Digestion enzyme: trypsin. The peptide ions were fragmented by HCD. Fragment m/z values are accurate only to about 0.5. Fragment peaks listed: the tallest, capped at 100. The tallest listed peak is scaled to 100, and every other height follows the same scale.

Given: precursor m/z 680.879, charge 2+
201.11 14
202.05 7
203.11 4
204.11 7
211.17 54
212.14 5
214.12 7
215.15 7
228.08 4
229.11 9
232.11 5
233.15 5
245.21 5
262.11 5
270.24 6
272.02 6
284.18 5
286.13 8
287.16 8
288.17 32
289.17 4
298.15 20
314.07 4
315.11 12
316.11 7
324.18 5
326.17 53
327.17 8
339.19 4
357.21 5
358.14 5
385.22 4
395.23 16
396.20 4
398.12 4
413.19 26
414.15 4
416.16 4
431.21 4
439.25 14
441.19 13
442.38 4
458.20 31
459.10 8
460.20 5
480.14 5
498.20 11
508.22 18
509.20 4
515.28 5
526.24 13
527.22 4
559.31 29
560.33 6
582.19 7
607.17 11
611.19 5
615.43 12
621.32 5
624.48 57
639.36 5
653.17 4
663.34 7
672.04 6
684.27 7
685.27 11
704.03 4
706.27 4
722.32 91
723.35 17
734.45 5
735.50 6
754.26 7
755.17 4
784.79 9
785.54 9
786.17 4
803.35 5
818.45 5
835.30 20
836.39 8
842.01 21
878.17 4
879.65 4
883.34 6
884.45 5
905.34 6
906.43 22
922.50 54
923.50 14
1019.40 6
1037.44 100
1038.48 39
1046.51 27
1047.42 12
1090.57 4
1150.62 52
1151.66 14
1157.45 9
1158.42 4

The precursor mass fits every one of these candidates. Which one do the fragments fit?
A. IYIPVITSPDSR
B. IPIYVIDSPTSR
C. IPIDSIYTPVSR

The answer is C. Match counts for b and y ions: 2 for A, 7 for B and 14 for C.

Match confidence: almost certain, 99%
Fragment ions: b2 211.17; y2 262.11; b3 324.18; b4 439.25; y4-NH3 441.19; y4-NH3 13C 442.38; y4 458.20; y4 13C 459.10; a5 498.20; b5-H2O 508.22; b5-H2O 13C 509.20; b5 526.24; b5 13C 527.22; y5 559.31; y5 13C 560.33; y11-H2O++ 615.43; b6-H2O 621.32; y11++ 624.48; b6 639.36; y6 722.32; y6 13C 723.35; y7-NH3 818.45; y7 835.30; y7 13C 836.39; y8 922.50; y8 13C 923.50; y9-H2O 1019.40; y9 1037.44; y9 13C 1038.48; y10 1150.62; y10 13C 1151.66